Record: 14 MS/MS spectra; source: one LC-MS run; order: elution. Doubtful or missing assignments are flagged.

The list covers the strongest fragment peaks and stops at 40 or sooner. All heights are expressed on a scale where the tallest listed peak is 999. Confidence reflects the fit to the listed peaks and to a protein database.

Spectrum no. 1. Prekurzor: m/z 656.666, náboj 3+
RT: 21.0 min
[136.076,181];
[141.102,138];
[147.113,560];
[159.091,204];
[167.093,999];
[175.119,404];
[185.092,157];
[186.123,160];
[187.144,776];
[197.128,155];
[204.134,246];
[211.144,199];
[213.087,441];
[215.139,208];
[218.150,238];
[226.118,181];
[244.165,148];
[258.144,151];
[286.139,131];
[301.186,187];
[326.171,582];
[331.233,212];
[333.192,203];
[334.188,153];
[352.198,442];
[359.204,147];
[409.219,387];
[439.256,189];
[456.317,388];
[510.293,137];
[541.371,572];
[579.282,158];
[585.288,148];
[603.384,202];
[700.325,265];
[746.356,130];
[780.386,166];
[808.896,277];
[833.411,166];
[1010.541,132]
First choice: TLHPDLGTDK[+57.0215]DKEQWK, 20% or TLH[+57.0215]PDLGTDKDKEQWK, 10%
Observed mass: 1966.976 Da
Labelled peaks (first sequence): y1 = 147.11, imm W = 159.09, a2 = 187.14, b2-18 = 197.13, b2 = 215.14, int. DLG = 286.14, int. PDL = 326.17, y2 = 333.19, b3-18 = 334.19, b3 = 352.20, y14(3+) = 585.29, y13(2+) = 808.90, y6 = 833.41

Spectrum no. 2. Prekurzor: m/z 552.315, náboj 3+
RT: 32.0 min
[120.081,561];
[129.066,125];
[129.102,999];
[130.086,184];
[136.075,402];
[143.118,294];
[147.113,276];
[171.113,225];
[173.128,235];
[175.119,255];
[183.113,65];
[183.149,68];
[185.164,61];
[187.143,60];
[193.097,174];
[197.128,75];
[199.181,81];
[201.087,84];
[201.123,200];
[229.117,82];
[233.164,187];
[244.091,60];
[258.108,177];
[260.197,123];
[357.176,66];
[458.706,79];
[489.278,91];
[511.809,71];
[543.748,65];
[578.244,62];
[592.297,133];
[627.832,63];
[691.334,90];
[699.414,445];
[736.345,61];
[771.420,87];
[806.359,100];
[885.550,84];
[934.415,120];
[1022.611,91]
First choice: IGAEVYHNLK[+57.0215]NVIK, 35%
Observed mass: 1653.923 Da
Labelled peaks: y1-18 = 129.10, y1-17 = 130.09, imm Y = 136.08, a2 = 143.12, y1 = 147.11, b2 = 171.11, int. GAE = 258.11, y2 = 260.20, int. GAEV = 357.18, y8(2+) = 511.81, y13(2+) = 771.42, y7 = 885.55, y8 = 1022.61

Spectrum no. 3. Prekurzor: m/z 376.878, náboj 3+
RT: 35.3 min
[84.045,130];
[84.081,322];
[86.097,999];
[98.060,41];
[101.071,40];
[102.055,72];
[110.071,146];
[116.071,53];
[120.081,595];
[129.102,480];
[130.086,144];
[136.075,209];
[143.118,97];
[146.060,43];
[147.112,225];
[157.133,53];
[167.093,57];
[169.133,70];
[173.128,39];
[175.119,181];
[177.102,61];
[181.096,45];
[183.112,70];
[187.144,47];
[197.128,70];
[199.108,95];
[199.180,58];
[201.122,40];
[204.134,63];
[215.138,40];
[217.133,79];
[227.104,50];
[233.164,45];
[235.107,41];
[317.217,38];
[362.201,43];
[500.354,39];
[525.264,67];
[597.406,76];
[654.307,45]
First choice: unknown
Observed mass: 1127.612 Da

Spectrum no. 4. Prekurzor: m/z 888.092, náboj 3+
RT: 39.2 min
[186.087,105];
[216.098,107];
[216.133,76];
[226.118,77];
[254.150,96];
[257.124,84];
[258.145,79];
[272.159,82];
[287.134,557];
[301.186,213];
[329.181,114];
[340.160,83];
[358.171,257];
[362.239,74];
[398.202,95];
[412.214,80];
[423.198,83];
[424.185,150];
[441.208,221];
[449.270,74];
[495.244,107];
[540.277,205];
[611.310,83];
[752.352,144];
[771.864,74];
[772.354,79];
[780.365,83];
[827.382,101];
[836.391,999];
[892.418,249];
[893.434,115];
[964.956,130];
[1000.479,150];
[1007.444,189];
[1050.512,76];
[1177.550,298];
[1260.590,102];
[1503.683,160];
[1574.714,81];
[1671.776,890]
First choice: no confident match
Observed mass: 2661.254 Da

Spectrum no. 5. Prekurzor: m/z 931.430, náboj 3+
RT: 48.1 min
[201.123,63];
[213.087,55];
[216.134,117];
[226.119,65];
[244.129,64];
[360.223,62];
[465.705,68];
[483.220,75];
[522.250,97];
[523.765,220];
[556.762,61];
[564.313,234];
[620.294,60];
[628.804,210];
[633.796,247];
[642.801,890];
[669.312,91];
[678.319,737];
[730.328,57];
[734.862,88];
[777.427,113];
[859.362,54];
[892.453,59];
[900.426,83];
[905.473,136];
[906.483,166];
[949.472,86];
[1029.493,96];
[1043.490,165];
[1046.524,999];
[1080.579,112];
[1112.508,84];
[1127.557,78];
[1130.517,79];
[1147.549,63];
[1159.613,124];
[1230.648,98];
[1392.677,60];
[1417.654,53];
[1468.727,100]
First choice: no confident match
Observed mass: 2791.268 Da

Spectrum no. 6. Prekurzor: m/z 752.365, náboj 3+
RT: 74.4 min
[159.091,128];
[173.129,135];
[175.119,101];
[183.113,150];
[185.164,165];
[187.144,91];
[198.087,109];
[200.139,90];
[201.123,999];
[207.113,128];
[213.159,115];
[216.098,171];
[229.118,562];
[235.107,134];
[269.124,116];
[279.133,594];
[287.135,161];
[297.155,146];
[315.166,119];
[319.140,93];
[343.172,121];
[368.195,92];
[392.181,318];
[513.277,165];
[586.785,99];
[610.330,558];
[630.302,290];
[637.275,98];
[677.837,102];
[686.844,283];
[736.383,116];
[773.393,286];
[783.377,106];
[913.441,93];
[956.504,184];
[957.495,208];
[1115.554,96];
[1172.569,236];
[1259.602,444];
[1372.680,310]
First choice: none found
Observed mass: 2254.073 Da

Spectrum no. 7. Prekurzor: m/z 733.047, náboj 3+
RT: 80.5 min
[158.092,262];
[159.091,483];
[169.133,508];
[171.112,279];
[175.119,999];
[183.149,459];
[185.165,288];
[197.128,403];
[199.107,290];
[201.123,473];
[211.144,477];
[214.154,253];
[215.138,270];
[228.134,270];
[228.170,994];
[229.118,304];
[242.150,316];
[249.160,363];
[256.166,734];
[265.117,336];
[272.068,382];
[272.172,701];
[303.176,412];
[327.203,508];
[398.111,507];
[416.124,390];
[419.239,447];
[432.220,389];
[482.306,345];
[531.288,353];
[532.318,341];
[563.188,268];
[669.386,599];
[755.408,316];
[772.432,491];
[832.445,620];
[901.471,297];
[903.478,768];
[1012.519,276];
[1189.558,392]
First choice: [+57.0215]-VVAPTISSPVC[+57.0215]QEQLVEAGR, 40%
Observed mass: 2196.119 Da
Labelled peaks: y1-17 = 158.09, y1 = 175.12, a2 = 228.17, b2 = 256.17, y3 = 303.18, b3 = 327.20, y4 = 432.22, y5 = 531.29, y7-17 = 755.41, y7 = 772.43, y8 = 901.47, y9-17 = 1012.52, y10 = 1189.56

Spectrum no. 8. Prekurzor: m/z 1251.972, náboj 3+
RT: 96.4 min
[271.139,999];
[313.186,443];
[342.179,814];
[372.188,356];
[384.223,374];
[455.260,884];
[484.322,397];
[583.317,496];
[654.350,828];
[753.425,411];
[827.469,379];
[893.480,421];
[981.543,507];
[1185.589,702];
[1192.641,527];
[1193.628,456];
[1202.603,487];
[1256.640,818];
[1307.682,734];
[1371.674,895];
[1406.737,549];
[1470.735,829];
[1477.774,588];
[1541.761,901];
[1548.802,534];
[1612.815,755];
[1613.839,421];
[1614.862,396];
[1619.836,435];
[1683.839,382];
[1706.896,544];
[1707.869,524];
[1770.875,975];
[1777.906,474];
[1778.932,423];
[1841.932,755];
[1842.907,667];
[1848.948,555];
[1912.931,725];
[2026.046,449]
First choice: AQAALQAVNSVQSGNLALAASAAAVDAGM[+15.9949]AM[+57.0215]AGQSPVLR, 25% or AQAALQAVNSVQSGNLALAASAAAVD[+57.0215]AGMAM[+15.9949]AGQSPVLR, 5% or AQAALQAVNSVQSGNLALAASAAAVD[+57.0215]AGM[+15.9949]AMAGQSPVLR, 5%
Observed mass: 3752.894 Da
Labelled peaks (first sequence): b3 = 271.14, int. ALQ = 313.19, b4 = 342.18, int. AVNS = 372.19, int. QAAL = 384.22, b5 = 455.26, y4 = 484.32, b6 = 583.32, b7 = 654.35, b8 = 753.43, y8 = 827.47, b14-18 = 1307.68, y32-18(2+) = 1541.76, y18-18 = 1770.88, y37(2+) = 1777.91, y38(2+) = 1841.93

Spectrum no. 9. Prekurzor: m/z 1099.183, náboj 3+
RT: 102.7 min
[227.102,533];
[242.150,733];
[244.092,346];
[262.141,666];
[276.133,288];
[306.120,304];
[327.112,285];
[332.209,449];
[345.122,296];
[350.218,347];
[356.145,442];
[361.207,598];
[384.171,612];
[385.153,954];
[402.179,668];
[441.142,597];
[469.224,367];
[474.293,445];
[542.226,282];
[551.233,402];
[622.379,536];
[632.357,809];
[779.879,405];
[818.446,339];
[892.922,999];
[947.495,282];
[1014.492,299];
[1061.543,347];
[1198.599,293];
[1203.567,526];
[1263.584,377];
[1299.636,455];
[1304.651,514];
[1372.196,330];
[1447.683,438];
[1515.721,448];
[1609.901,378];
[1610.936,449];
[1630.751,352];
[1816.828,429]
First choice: QIC[+57.0215]PSLAGFQFTQWDSETHNESVSALVDK at M+1, 45% or QIC[+57.0215]PSLAGFQ[+0.9840]FTQWDSETHNESVSALVDK, 30% or QIC[+57.0215]PSLAGFQFTQ[+0.9840]WDSETHNESVSALVDK, 15%
Observed mass: 3294.527 Da (M+1 peak)
Labelled peaks (first sequence): b2 = 242.15, int. NE = 244.09, y2 = 262.14, int. FQ = 276.13, int. C[+57.0215]PS-18 = 327.11, int. C[+57.0215]PS = 345.12, y3 = 361.21, b3-18 = 384.17, b3-17 = 385.15, b3 = 402.18, y4 = 474.29, y6 = 632.36, y8 = 818.45, y9 = 947.50, y10 = 1061.54, y11 = 1198.60, y12 = 1299.64, y14 = 1515.72, y15 = 1630.75, y16 = 1816.83

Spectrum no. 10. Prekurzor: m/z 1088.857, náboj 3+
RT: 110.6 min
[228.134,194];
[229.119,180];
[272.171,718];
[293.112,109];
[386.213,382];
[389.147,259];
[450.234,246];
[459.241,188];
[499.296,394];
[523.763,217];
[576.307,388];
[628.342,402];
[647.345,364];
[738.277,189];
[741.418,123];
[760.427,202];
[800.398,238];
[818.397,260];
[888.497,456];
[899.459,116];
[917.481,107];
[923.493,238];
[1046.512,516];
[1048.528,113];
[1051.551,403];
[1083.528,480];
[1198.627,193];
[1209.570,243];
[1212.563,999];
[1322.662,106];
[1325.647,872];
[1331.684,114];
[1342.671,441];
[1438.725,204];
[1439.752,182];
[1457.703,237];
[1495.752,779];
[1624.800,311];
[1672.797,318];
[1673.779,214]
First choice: unidentified
Observed mass: 3263.549 Da

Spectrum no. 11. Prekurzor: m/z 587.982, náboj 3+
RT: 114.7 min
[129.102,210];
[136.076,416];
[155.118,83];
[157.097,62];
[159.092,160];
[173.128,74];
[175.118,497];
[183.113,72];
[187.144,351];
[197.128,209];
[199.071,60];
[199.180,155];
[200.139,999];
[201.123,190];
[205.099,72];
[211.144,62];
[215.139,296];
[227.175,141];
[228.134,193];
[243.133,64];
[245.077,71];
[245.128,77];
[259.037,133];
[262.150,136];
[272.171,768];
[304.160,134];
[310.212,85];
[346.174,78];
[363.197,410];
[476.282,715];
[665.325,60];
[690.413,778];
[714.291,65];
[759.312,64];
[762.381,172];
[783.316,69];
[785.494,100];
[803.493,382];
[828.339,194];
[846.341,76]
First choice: [+57.0215]-GLGTDEESILTLLTSR, 60%
Observed mass: 1760.924 Da
Labelled peaks: int. SI-28 = 173.13, y1 = 175.12, int. SI-18 = 183.11, int. LT-28 = 187.14, int. LT-18 = 197.13, int. IL-28 = 199.18, a2 = 200.14, int. SI = 201.12, int. LT = 215.14, int. IL = 227.18, b2 = 228.13, int. DE = 245.08, y2 = 262.15, y3-17 = 346.17, y3 = 363.20, y4 = 476.28, y6 = 690.41, b7 = 759.31, y7 = 803.49, b8-18 = 828.34, b8 = 846.34

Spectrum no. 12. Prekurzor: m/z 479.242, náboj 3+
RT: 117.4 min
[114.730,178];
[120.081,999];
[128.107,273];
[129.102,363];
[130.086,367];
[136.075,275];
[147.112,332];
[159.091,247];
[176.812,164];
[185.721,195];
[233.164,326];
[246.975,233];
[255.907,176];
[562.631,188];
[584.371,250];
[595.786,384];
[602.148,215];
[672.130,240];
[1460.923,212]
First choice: KKPYEC[+57.0215]KHC[+57.0215]GK at M+1, 55%
Observed mass: 1434.704 Da (M+1 peak)
Labelled peaks: b2(2+) = 129.10, y1-17 = 130.09, imm Y = 136.08, y1 = 147.11

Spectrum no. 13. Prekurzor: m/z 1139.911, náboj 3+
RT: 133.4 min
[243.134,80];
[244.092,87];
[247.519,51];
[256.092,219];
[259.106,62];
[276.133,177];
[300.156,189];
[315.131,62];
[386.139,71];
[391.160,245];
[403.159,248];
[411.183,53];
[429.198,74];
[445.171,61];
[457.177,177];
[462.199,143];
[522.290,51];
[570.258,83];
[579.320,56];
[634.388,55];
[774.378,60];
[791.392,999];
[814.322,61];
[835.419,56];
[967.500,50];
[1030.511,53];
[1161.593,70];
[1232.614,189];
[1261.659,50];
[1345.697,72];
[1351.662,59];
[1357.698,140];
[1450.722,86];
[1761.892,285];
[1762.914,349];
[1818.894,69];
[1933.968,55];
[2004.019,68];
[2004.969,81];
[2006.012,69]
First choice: none found
Observed mass: 3416.711 Da

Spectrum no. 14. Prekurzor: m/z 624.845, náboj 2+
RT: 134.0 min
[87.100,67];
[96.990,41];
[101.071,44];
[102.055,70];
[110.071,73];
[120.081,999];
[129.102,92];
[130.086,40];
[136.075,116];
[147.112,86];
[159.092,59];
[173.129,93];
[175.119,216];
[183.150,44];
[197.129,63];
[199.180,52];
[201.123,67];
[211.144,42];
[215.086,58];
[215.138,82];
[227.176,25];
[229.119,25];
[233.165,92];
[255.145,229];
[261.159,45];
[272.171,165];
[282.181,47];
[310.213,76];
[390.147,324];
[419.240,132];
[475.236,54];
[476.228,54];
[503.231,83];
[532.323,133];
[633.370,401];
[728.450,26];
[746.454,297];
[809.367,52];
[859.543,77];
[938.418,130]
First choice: C[+39.9949]VFLLTLFPR, 70%
Observed mass: 1247.675 Da
Labelled peaks: imm F = 120.08, y1 = 175.12, int. LT-18 = 197.13, int. LL-28 = 199.18, a2 = 215.09, int. LT = 215.14, int. LL = 227.18, int. FL-28 = 233.17, y2-17 = 255.15, int. FL = 261.16, y2 = 272.17, b3 = 390.15, y3 = 419.24, a4 = 475.24, b4 = 503.23, y4 = 532.32, y5 = 633.37, y6-18 = 728.45, y6 = 746.45, y7 = 859.54

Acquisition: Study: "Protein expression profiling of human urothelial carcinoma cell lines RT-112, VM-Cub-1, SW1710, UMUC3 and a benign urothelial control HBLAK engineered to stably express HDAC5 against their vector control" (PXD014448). The sample was sourced from Homo sapiens. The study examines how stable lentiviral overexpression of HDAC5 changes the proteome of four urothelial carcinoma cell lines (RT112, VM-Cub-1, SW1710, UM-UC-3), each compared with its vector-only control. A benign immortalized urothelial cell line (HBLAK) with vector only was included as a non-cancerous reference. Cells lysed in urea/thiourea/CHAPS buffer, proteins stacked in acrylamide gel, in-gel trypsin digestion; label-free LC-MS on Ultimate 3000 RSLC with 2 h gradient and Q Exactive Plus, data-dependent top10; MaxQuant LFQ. Conditions of this sample: strain: UM-UC-3; material: cultured cells; genotype: empty vector control; health: urothelial carcinoma; medium: DMEM GlutaMAX with 10% fetal calf serum. The enzyme used for digestion was trypsin. Precursors were fragmented using HCD.